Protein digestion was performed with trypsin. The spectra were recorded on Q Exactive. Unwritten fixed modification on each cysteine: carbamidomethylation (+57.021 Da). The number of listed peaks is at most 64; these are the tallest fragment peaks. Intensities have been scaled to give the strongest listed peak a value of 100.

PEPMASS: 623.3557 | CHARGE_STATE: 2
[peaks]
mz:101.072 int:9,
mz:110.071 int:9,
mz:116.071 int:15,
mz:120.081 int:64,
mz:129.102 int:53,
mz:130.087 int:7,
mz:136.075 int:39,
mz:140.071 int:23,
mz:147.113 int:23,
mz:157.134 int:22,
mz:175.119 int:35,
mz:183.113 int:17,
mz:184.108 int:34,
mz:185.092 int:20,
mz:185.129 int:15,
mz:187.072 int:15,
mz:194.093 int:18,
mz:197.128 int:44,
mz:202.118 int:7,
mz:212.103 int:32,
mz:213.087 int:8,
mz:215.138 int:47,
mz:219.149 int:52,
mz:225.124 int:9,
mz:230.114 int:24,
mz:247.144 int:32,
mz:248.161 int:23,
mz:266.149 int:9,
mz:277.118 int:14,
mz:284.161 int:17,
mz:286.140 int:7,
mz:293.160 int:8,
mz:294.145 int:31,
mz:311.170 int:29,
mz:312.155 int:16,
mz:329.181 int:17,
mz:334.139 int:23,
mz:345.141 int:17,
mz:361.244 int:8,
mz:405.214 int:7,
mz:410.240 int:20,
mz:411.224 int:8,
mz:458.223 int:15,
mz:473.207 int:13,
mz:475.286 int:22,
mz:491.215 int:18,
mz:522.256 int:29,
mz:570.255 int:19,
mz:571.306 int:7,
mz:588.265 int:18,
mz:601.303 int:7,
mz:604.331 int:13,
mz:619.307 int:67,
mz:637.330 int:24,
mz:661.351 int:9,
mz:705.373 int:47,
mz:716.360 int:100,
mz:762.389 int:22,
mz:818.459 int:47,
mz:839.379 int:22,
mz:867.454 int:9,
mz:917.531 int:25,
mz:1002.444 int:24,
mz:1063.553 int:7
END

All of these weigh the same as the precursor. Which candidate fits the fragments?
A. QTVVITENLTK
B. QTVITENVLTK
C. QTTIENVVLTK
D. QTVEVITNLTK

A. The matched b and y ions number 10 for A, 6 for B, 4 for C and 8 for D.

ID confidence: 99%
What each peak is:
147.113  y1
248.161  y2
361.244  y3
475.286  y4
604.331  y5
705.373  y6
818.459  y7
917.531  y8
230.114  b2
329.181  b3
129.102  y1-H2O
130.087  y1-NH3
212.103  b2-H2O
213.087  b2-NH3
311.170  b3-H2O
312.155  b3-NH3
410.240  b4-H2O
411.224  b4-NH3
867.454  b8-H2O
101.072  a1
202.118  a2
345.141  int. TEN
458.223  int. ITEN